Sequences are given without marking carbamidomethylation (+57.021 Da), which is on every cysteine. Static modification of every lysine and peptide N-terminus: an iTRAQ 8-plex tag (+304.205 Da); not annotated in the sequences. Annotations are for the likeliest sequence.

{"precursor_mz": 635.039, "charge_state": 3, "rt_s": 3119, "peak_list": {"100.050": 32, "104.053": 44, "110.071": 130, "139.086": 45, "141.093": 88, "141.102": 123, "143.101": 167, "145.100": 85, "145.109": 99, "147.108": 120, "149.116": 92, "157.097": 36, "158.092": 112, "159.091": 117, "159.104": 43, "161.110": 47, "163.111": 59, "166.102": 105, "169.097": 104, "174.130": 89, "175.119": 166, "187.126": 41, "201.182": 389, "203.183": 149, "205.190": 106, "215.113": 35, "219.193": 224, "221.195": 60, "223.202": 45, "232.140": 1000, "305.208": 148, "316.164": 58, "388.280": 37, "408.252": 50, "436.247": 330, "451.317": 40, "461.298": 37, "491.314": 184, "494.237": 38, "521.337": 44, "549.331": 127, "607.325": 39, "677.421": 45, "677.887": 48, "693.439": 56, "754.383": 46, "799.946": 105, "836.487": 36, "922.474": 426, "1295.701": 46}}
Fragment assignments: Imm-M (104.053); PA-CO internal (141.102); y1-NH3 (158.092); PA internal (169.097); y1 (175.119); y2-NH3 (215.113); y2 (232.140); cleaved tag (305.208); PAF internal (316.164); a1 (408.252); b1 (436.247); b3++ (491.314); y4 (494.237); a2 (521.337); b2 (549.331); y5 (607.325); y9++ (677.887); y6 (754.383); b9++ (836.487); y8 (922.474)
Top hit: MLKPAFIFDGR
Posterior probability: 99%
Modifications: only the fixed ones; Monoisotopic mass: 1902.1011 Da; Backbone bonds with an ion: 8 of 10; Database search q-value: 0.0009; Order taken from the database: P4-A5, F8-D9

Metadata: The peptides come from proteins digested with trypsin. The instrument was Q Exactive.